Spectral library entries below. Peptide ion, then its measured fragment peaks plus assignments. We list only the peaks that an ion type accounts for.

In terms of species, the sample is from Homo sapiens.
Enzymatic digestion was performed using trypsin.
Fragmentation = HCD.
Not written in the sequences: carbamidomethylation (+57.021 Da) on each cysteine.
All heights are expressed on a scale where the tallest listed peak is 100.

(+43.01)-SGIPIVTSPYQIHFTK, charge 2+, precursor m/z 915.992
mass:1531.83 | y:28 | label:y13 isotope
mass:1530.83 | y:19 | label:y13
mass:1321.70 | y:20 | label:y11 isotope
mass:1320.70 | y:20 | label:y11
mass:1221.63 | y:28 | label:y10
mass:1120.58 | y:20 | label:y9
mass:1033.54 | y:34 | label:y8
mass:936.50 | y:4 | label:y7
mass:786.39 | y:9 | label:int(PYQIHF)
mass:773.43 | y:6 | label:y6
mass:645.37 | y:13 | label:y5
mass:639.33 | y:8 | label:int(PYQIH)
mass:611.32 | y:6 | label:y10++
mass:532.29 | y:36 | label:y4
mass:514.28 | y:6 | label:y4-H2O
mass:502.27 | y:5 | label:int(PYQI)
mass:498.29 | y:6 | label:int(PIVTS)
mass:476.22 | y:4 | label:int(SPYQ)
mass:411.26 | y:8 | label:int(PIVT)
mass:398.21 | y:10 | label:b4
mass:395.23 | y:13 | label:y3
mass:389.18 | y:14 | label:int(PYQ)
mass:310.21 | y:37 | label:int(PIV)
mass:301.15 | y:32 | label:b3
mass:285.13 | y:18 | label:int(HF)
mass:273.16 | y:48 | label:a3
mass:257.14 | y:4 | label:int(HF-CO)
mass:248.16 | y:7 | label:y2
mass:230.15 | y:15 | label:y2-H2O
mass:211.14 | y:91 | label:int(IP)
mass:201.12 | y:4 | label:int(VT)
mass:188.07 | y:8 | label:b2
mass:183.15 | y:100 | label:int(IP-CO)
mass:171.11 | y:5 | label:int(GI)
mass:170.06 | y:28 | label:b2-H2O
mass:147.11 | y:5 | label:y1
mass:143.12 | y:15 | label:int(GI-CO)
mass:136.08 | y:18 | label:imm Y
mass:129.10 | y:6 | label:y1-H2O
Match confidence: 99%